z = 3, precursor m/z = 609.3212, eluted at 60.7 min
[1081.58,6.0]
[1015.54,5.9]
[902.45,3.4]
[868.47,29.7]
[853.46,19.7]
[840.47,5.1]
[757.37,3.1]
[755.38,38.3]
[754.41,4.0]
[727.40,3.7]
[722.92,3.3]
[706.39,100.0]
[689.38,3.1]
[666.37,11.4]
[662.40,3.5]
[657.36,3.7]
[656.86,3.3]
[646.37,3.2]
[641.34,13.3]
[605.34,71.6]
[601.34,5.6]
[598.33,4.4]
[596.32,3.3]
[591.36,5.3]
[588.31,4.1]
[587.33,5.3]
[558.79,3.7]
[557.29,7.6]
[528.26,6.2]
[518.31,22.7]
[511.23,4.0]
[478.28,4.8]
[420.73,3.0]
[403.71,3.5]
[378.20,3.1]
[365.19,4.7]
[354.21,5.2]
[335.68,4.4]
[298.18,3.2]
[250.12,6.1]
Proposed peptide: NYIHINLFTSFM[+57.0215]LR
How sure: 40%
Lower-ranked matches: -
Observed mass: 1824.942 Da
Fragment matches: 755.38 b6 | 868.47 b7 | 641.34 b5 | 528.26 b4 | 250.12 a2 | 1015.54 b8 | 840.47 a7 | 478.28 internal IHIN | 365.19 internal HIN | 511.23 b4-NH3 | 558.79 b9++ | 378.20 b6++

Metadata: The analysed material came from Homo sapiens. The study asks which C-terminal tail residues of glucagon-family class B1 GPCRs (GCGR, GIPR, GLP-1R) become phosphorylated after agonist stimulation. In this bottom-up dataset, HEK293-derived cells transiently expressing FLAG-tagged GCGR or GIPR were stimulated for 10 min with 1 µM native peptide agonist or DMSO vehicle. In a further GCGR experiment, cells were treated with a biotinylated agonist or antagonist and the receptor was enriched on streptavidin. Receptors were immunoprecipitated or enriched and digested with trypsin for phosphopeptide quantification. Experimental condition: strain: FreeStyle 293-F; material: cells; treatment: vehicle (DMSO); time: 10 min. For digestion, trypsin was used.